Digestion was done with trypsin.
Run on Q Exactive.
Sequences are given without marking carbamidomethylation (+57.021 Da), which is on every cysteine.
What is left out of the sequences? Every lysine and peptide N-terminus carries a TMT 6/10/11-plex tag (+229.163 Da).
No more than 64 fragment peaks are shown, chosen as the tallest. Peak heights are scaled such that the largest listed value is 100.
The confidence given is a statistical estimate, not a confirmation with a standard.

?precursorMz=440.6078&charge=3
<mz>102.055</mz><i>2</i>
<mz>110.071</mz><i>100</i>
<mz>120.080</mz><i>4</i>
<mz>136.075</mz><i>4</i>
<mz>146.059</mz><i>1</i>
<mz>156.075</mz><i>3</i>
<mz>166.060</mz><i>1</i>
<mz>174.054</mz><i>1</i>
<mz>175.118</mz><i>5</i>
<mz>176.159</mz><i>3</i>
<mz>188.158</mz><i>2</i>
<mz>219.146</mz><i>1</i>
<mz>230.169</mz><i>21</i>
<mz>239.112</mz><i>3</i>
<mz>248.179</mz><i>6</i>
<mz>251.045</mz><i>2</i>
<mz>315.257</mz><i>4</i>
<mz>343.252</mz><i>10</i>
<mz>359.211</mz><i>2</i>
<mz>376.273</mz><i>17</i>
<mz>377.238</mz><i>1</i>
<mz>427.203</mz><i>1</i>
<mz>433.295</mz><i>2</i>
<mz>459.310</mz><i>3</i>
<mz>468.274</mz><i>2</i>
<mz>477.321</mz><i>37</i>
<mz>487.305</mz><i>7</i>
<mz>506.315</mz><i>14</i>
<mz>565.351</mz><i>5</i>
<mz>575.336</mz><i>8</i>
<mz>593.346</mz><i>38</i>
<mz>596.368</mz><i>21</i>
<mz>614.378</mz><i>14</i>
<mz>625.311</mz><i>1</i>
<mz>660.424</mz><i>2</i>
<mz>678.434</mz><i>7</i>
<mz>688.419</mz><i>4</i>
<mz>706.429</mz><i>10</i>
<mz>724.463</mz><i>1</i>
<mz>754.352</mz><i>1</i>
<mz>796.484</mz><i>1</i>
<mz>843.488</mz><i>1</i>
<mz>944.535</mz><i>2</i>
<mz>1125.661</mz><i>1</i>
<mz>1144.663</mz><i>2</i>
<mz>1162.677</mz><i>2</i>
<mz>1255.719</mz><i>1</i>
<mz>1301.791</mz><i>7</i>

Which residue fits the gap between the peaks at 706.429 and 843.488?
Peak-to-peak difference 137.059; matches histidine (H), residue mass 137.059.

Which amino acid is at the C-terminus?
K (lysine).

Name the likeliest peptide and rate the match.
LYSIHTK (0.99)

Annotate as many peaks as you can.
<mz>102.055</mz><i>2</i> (n/a)
<mz>110.071</mz><i>100</i> (immonium H)
<mz>120.080</mz><i>4</i> (n/a)
<mz>136.075</mz><i>4</i> (immonium Y)
<mz>146.059</mz><i>1</i> (n/a)
<mz>156.075</mz><i>3</i> (n/a)
<mz>166.060</mz><i>1</i> (n/a)
<mz>174.054</mz><i>1</i> (n/a)
<mz>175.118</mz><i>5</i> (n/a)
<mz>176.159</mz><i>3</i> (n/a)
<mz>188.158</mz><i>2</i> (n/a)
<mz>219.146</mz><i>1</i> (n/a)
<mz>230.169</mz><i>21</i> (intact tag)
<mz>239.112</mz><i>3</i> (internal HT)
<mz>248.179</mz><i>6</i> (n/a)
<mz>251.045</mz><i>2</i> (n/a)
<mz>315.257</mz><i>4</i> (a1)
<mz>343.252</mz><i>10</i> (b1)
<mz>359.211</mz><i>2</i> (n/a)
<mz>376.273</mz><i>17</i> (y1)
<mz>377.238</mz><i>1</i> (n/a)
<mz>427.203</mz><i>1</i> (n/a)
<mz>433.295</mz><i>2</i> (n/a)
<mz>459.310</mz><i>3</i> (y2-H2O)
<mz>468.274</mz><i>2</i> (n/a)
<mz>477.321</mz><i>37</i> (y2)
<mz>487.305</mz><i>7</i> (n/a)
<mz>506.315</mz><i>14</i> (b2)
<mz>565.351</mz><i>5</i> (a3)
<mz>575.336</mz><i>8</i> (b3-H2O)
<mz>593.346</mz><i>38</i> (b3)
<mz>596.368</mz><i>21</i> (y3-H2O)
<mz>614.378</mz><i>14</i> (y3)
<mz>625.311</mz><i>1</i> (n/a)
<mz>660.424</mz><i>2</i> (n/a)
<mz>678.434</mz><i>7</i> (a4)
<mz>688.419</mz><i>4</i> (b4-H2O)
<mz>706.429</mz><i>10</i> (b4)
<mz>724.463</mz><i>1</i> (n/a)
<mz>754.352</mz><i>1</i> (n/a)
<mz>796.484</mz><i>1</i> (y5-H2O)
<mz>843.488</mz><i>1</i> (b5)
<mz>944.535</mz><i>2</i> (b6)
<mz>1125.661</mz><i>1</i> (n/a)
<mz>1144.663</mz><i>2</i> (n/a)
<mz>1162.677</mz><i>2</i> (n/a)
<mz>1255.719</mz><i>1</i> (n/a)
<mz>1301.791</mz><i>7</i> (n/a)